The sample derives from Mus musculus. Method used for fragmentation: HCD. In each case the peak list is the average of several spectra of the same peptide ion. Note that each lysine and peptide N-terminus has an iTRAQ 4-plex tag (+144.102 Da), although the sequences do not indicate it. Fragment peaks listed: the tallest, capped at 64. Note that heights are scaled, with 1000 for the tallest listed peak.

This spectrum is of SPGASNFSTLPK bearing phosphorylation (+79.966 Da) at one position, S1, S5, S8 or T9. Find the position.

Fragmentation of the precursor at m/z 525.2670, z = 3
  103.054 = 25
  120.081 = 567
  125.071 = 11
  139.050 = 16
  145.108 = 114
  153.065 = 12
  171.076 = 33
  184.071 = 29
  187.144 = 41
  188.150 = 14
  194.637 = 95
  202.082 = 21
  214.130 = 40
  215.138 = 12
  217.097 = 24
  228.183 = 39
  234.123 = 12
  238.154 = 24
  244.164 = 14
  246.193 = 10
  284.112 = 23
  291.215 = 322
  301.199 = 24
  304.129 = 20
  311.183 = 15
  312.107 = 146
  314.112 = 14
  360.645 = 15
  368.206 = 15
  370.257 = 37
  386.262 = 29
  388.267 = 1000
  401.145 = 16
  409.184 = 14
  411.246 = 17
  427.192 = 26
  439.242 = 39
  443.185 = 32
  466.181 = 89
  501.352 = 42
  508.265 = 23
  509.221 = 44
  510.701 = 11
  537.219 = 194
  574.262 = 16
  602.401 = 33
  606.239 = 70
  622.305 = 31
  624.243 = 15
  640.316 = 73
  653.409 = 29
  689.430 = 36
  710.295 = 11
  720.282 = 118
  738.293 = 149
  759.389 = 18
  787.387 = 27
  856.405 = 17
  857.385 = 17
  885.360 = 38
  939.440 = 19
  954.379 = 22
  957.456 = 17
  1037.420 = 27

Agreement with b1 at 312.107, b3 at 466.181 and b4 at 537.219 is found for S1 but not for S5. S1 accounts for b1 at 312.107, b4 at 537.219 and b6 at 738.293, which S8 cannot do. b1 at 312.107, b4 at 537.219 and b6 at 738.293 will fit S1 but will not fit T9. S1 is the modified position, so the peptide reads S[Phospho]PGASNFSTLPK.

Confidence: very high, 99%
Peak labels:
mz,ion
120.081,imm F
145.108,intact tag
184.071,int(SN-H2O)
187.144,int(TL-CO)
188.150,int(TL-CO) 13C
194.637,y2^2
202.082,int(SN)
215.138,int(TL)
284.112,a1
291.215,y1
311.183,b2-H3PO4
312.107,b1
368.206,b3-H3PO4
370.257,y2-H2O
388.267,y2
427.192,int(PGASN)
439.242,b4-H3PO4
466.181,b3
501.352,y3
509.221,a4
537.219,b4
574.262,int(PGASNF)
602.401,y4
606.239,b5-H2O
640.316,b6-H3PO4
689.430,y5
710.295,a6
720.282,b6-H2O
738.293,b6
787.387,b7-H3PO4
885.360,b7
954.379,b8-H2O